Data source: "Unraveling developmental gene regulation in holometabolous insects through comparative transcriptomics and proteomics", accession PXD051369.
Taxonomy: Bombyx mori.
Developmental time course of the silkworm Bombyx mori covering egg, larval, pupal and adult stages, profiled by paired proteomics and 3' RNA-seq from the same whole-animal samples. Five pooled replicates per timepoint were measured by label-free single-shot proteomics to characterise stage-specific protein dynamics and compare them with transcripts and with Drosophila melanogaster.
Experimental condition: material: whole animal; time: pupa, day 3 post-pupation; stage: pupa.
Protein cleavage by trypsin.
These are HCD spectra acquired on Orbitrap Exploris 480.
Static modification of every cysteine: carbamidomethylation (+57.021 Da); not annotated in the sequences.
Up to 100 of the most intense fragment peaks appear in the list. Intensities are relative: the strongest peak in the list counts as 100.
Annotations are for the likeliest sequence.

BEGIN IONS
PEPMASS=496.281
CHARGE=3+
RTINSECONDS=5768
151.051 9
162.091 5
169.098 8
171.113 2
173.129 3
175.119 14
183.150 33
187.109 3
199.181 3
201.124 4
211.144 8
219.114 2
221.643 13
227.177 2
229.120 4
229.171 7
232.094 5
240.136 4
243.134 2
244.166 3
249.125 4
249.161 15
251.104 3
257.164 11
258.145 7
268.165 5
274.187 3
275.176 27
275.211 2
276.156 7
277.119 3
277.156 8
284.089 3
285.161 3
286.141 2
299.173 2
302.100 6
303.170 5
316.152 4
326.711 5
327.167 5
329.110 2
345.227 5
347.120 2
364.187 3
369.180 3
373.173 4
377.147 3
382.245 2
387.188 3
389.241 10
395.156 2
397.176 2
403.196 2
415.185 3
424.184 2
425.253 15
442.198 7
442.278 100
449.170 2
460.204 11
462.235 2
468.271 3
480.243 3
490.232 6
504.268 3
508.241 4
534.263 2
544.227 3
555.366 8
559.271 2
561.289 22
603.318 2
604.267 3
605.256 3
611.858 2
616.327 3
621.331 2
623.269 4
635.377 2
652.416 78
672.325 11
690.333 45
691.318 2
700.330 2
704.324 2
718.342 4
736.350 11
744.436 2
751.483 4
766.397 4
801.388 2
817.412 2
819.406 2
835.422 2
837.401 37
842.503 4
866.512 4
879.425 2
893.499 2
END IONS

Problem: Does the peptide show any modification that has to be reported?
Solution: No, none to report.

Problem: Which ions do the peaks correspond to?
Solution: 175.119 (y1 +R), 274.187 (y2 +V), 345.227 (y3 +A), 442.278 (y4 +P), 221.643 (y4^2+), 555.366 (y5 +I), 652.416 (y6 +P), 326.711 (y6^2+), 751.483 (y7 +V), 866.512 (y8 +D), 277.156 (b2 +IY), 364.187 (b3 +S), 508.241 (b5 +GS), 621.331 (b6 +I), 736.350 (b7 +D), 835.422 (b8 +V), 257.164 (y2-NH3), 425.253 (y4-NH3), 403.196 (b4-H2O), 490.232 (b5-H2O), 603.318 (b6-H2O), 718.342 (b7-H2O), 817.412 (b8-H2O), 249.161 (a2), 480.243 (a5), 169.098 (int. PA), 171.113 (int. AV), 173.129 (int. SI-CO), 183.150 (int. PI-CO), 201.124 (int. SI), 211.144 (int. PI), 229.120 (int. ID), 232.094 (int. SGS), 240.136 (int. GSI-H2O), 251.104 (int. YS), 258.145 (int. GSI), 268.165 (int. PAV), 316.152 (int. SID), 373.173 (int. GSID), 395.156 (int. YSGS)

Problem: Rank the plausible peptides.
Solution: IYSGSIDVPIPAVR (prob. 0.99)

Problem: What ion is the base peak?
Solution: m/z: 442.278 | Ion: y4 | Description: the last 4 residues (PAVR), charge 1+

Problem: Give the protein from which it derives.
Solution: Hemolin (A0A8R2R804), residues 1852 to 1865; the same sequence is also encoded elsewhere (other genes: 9).